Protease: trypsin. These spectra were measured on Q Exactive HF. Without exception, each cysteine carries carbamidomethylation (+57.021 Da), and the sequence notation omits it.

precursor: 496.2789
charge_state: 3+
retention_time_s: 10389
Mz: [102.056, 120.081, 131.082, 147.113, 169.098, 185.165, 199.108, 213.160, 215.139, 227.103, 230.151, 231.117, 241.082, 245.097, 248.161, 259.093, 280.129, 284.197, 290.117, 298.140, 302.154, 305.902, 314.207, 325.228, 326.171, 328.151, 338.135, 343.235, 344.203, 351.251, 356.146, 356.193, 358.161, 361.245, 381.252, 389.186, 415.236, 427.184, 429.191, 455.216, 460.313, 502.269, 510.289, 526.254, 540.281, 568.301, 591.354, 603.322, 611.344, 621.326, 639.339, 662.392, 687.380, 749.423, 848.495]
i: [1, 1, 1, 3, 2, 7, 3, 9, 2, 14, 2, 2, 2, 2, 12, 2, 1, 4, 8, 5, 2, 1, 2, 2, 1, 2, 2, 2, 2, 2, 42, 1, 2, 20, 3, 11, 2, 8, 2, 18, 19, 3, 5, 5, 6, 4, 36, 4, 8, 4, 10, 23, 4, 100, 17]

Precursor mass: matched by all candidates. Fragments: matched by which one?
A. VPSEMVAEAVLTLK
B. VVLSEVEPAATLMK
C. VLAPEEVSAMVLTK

Answer: C
Matches (b and y ions) = 2 for A, 1 for B and 13 for C.

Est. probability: 99%
Peak assignments: 102.056 [Imm-E] | 147.113 [y1] | 169.098 [int AP] | 185.165 [a2] | 199.108 [int PE-CO] | 213.160 [b2] | 215.139 [int LT] | 227.103 [int PE] | 230.151 [y2-H2O] | 231.117 [int MV] | 241.082 [int EE-H2O] | 248.161 [y2] | 259.093 [int EE] | 280.129 [int APE-H2O] | 284.197 [b3] | 290.117 [int SAM] | 298.140 [int APE] | 302.154 [int AMV] | 314.207 [int VLT] | 338.135 [int PEE-H2O] | 343.235 [y3-H2O] | 344.203 [int MVL] | 356.146 [int PEE] | 358.161 [int EEV] | 361.245 [y3] | 381.252 [b4] | 389.186 [int VSAM] | 415.236 [int AMVL] | 427.184 [int APEE] | 455.216 [int PEEV] | 460.313 [y4] | 510.289 [b5] | 591.354 [y5] | 611.344 [a6] | 621.326 [b6-H2O] | 639.339 [b6] | 662.392 [y6] | 749.423 [y7] | 848.495 [y8]